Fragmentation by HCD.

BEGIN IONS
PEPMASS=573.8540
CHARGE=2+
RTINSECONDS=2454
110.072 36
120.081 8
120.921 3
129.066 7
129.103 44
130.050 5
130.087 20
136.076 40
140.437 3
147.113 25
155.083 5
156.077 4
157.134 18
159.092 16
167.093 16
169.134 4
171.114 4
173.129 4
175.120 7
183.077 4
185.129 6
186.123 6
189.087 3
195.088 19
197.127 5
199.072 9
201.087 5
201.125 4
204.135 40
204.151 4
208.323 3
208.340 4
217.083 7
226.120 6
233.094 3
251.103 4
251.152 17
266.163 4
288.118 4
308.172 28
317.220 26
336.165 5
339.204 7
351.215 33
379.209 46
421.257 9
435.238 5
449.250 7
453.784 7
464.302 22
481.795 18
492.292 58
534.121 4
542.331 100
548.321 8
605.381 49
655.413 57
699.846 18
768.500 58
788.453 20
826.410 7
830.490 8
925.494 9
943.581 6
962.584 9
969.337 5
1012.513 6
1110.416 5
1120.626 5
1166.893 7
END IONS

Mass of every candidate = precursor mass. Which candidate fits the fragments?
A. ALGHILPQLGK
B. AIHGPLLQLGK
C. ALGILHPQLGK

It is A, ALGHILPQLGK.

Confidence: 99%
Annotated peaks:
m/z 110.072: H immonium
m/z 129.103: y1-H2O
m/z 130.087: y1-NH3
m/z 147.113: y1
m/z 157.134: a2
m/z 167.093: internal GH-CO
m/z 171.114: internal LG
m/z 185.129: b2
m/z 186.123: y2-H2O
m/z 195.088: internal GH
m/z 204.135: y2
m/z 226.120: internal PQ
m/z 251.152: internal HI
m/z 308.172: internal LGH
m/z 317.220: y3
m/z 339.204: internal LPQ
m/z 351.215: a4
m/z 379.209: b4
m/z 421.257: internal LGHI
m/z 464.302: a5
m/z 481.795: y9++
m/z 492.292: b5
m/z 542.331: y5
m/z 605.381: b6
m/z 655.413: y6
m/z 768.500: y7
m/z 830.490: b8
m/z 943.581: b9
m/z 962.584: y9